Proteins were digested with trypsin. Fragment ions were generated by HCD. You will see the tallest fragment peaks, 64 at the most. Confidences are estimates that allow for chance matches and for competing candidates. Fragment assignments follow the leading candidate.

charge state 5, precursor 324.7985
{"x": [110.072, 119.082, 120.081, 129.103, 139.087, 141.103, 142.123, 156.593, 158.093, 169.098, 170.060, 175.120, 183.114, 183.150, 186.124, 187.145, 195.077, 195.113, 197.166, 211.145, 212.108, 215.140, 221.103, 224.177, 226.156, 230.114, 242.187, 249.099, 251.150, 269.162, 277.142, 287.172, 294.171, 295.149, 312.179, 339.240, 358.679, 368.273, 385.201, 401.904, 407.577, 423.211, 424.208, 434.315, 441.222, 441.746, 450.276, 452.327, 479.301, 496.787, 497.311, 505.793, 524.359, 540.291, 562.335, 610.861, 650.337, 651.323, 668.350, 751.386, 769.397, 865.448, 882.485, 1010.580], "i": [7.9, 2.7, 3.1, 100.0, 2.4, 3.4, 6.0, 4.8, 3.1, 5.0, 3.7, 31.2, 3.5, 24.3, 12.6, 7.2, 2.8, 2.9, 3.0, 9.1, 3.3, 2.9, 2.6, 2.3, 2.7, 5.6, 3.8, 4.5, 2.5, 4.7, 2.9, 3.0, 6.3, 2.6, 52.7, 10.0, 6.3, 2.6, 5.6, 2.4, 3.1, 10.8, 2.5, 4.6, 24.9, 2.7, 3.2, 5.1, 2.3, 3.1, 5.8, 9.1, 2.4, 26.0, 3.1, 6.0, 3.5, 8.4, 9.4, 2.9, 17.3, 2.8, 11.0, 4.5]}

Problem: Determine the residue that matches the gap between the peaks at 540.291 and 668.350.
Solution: Observed difference: 128.059. Matching residue: glutamine (Q). Residue mass: 128.059.

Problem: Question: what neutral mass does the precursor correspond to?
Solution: 1618.956 Da, the result of (m/z minus 1.00728) times 5.

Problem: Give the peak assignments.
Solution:
imm. H 110.07
y2++ 156.59
y1-NH3 158.09
y1 175.12
int. PI-CO 183.15
int. GK 186.12
a2 187.15
int. PI 211.15
y3-H2O++ 212.11
b2 215.14
int. KP 226.16
int. TQ 230.11
int. IK 242.19
int. TGK-H2O 269.16
int. TGK 287.17
y2-H2O 294.17
y2-NH3 295.15
y2 312.18
int. KPI 339.24
y6++ 385.20
y10+++ 407.58
y3-H2O 423.21
y3 441.22
y7++ 441.75
y11+++ 450.28
int. PIKL 452.33
b5-H2O 479.30
y8-H2O++ 496.79
b5 497.31
y8++ 505.79
y4 540.29
y9++ 562.34
y10++ 610.86
y5-H2O 650.34
y5-NH3 651.32
y5 668.35
y6-H2O 751.39
y6 769.40
y7 882.49
y8 1010.58

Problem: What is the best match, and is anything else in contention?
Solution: ITGKPIKLTQVEHR
Reliability: 99%